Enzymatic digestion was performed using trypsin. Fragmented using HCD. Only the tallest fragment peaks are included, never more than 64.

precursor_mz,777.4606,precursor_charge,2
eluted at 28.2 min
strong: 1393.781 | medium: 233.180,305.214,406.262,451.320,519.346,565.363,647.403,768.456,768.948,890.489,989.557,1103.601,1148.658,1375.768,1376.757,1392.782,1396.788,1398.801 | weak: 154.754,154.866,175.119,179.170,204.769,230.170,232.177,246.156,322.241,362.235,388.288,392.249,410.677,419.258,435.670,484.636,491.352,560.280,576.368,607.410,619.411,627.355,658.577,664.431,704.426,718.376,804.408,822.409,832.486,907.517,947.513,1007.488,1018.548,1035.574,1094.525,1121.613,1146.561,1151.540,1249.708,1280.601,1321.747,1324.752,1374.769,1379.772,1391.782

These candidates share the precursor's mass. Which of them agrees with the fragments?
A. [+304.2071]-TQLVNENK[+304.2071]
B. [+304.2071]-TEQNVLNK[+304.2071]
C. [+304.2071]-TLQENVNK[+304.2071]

The answer is C, [+304.2071]-TLQENVNK[+304.2071].

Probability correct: 99%
Explained peaks:
565.363	y2
451.320	y1
890.489	b5
768.948	precursor-NH3++
1103.601	b7
406.262	b1
989.557	b6
519.346	b2
1148.658	y7
305.214	whole tag
647.403	b3
768.456	precursor-H2O++
1035.574	y6
907.517	y5
664.431	y3
491.352	a2
619.411	a3
1018.548	y6-NH3